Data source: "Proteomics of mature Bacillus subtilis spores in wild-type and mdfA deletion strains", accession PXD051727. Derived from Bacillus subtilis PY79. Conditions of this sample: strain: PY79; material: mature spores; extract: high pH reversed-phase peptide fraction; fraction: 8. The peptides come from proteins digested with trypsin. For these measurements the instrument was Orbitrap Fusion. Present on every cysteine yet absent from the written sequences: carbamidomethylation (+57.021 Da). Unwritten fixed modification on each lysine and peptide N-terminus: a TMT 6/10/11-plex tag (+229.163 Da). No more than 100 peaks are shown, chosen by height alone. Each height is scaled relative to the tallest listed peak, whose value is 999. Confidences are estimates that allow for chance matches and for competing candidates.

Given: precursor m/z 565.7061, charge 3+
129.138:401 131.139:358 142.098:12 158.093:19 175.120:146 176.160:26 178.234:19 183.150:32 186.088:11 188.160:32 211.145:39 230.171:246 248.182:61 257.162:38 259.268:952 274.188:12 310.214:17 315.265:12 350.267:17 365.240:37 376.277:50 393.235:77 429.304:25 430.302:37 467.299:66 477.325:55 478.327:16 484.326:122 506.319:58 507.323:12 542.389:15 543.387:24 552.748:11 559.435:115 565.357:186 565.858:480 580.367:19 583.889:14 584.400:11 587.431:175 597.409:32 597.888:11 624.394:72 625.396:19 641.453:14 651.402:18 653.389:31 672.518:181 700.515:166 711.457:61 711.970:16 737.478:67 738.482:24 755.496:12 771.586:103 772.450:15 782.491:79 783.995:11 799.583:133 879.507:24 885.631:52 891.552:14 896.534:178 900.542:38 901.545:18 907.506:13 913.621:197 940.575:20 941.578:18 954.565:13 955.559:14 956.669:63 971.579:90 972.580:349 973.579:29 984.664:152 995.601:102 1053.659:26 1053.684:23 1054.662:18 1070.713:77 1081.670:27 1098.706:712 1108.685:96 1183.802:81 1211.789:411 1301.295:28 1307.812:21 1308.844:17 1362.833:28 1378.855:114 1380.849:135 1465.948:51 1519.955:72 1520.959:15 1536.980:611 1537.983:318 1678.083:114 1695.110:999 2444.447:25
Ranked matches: {"KIVNANLPIVR": "secure, 99%"}
Mods: only the fixed ones | Formula: C72[13C]8H141N19[15N]2O18 | Mass error: -0.5 ppm | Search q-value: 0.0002 | Stretches of unproven order: none
Annotated peaks:
reporter ion: 129.138
reporter ion: 131.139
y1-NH3: 158.093
y1: 175.120
cleaved tag: 230.171
y2-NH3: 257.162
y2: 274.188
PIV internal: 310.214
y4-NH3: 467.299
y4: 484.326
a1: 559.435
b1: 587.431
y5: 597.409
b7-NH3++: 597.888
a2: 672.518
b2: 700.515
y6: 711.457
a3: 771.586
y7: 782.491
b3: 799.583
y8-NH3: 879.507
a4: 885.631
y8: 896.534
b4: 913.621
a5: 956.669
b5: 984.664
y9: 995.601
a6: 1070.713
b6: 1098.706
y10: 1108.685
a7: 1183.802
b7: 1211.789
b8: 1308.844
p: 1695.110